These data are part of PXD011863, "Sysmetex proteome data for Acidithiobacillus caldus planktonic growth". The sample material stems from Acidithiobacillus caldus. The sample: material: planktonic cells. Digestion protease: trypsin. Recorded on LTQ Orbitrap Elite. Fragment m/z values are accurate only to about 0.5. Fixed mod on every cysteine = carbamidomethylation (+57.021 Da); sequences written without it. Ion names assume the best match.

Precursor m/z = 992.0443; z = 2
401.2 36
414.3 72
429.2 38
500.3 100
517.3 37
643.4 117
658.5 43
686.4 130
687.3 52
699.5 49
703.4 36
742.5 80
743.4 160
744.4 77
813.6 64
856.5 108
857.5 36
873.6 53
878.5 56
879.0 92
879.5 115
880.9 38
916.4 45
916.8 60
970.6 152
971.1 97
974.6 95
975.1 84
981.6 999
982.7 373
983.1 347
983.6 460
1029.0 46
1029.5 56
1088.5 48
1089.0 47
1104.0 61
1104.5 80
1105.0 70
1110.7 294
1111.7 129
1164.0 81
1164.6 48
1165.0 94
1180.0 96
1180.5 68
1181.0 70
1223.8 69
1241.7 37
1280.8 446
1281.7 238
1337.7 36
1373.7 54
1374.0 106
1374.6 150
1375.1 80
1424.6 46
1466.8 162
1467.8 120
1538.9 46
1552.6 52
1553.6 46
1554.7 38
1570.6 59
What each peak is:
y5	643.4
y6 +V	742.5
y7 +A	813.6
y9 +PA	981.6
y10 +E	1110.7
y11 +L	1223.8
y12 +G	1280.8
y13 +W	1466.8
b5	517.3
b6 +W	703.4
b8 +GL	873.6
b12	1241.7
b4-17	429.2
b5-17	500.3
b6-17	686.4
b7-17	743.4
b8-17	856.5
a9	974.6
precursor-18(2+)	983.1
b6-17 isotope	687.3
b7-17 isotope	744.4
b8-17 isotope	857.5
y9 isotope	982.7
y10 isotope	1111.7
y12 isotope	1281.7
y13 isotope	1467.8
Candidate: QLGFAWGLEPAAVQQLVR
Estimated probability: 90%
Close rivals: n/a
Modified residues: none; Elemental formula: C92H143N25O24; Cleavages seen: 8 of 17; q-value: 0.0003; Measured neutral mass: 1982.074 Da